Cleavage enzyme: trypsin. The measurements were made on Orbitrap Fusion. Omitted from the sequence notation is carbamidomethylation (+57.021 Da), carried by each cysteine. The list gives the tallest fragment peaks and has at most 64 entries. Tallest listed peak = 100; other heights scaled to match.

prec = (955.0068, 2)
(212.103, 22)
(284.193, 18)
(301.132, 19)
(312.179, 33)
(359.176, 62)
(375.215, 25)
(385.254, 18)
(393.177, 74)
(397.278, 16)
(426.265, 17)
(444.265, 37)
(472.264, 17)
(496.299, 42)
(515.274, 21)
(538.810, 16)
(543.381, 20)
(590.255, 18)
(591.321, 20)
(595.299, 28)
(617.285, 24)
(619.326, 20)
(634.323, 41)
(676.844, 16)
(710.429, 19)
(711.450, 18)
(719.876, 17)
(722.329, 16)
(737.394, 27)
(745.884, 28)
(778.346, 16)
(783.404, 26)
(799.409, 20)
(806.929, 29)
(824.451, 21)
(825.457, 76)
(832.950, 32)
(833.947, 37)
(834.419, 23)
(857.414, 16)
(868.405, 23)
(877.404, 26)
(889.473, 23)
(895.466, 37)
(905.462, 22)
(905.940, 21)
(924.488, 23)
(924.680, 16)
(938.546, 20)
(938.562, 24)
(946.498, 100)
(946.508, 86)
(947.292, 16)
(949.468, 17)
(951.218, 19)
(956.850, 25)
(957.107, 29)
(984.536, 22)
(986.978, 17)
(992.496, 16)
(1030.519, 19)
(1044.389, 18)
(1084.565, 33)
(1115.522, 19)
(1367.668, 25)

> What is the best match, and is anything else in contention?
* MINLFNTHIDTLAIHR: almost certain, 99%

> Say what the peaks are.
312.179 (y2), 359.176 (b3), 444.265 (a4), 472.264 (b4), 496.299 (y4), 619.326 (b5), 710.429 (y6), 825.457 (y7), 832.950 (y14^2), 834.419 (b7), 938.546 (y8), 946.498 (prec-17^2), 1084.565 (b9)